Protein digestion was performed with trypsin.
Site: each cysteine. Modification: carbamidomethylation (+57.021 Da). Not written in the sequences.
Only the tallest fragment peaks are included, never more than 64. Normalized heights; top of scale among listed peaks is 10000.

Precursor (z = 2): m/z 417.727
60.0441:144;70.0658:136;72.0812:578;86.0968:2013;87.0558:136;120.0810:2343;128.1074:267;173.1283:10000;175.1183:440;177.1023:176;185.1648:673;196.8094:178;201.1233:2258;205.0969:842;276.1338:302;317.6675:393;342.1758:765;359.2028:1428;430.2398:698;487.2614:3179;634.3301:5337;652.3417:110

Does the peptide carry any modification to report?
Nope.

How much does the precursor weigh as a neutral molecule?
833.439 Da. Working: subtract the proton mass 1.00728 from the m/z, then multiply by 2.

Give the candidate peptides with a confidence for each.
SIFGAPSR, 99%

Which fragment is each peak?
mz,ion
60.0441,a1
70.0658,P immonium
86.0968,L/I immonium
120.0810,F immonium
173.1283,a2
175.1183,y1
177.1023,internal FG-CO
201.1233,b2
205.0969,internal FG
276.1338,internal FGA
317.6675,y6++
342.1758,y3-NH3
359.2028,y3
430.2398,y4
487.2614,y5
634.3301,y6

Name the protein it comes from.
RanBD1 domain-containing protein (SMACR_06564, A0A8S8ZUH4), residues 664 to 671.

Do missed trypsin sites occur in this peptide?
None present.

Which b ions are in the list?
b2.

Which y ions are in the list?
y1, y3, y4, y5 and y6.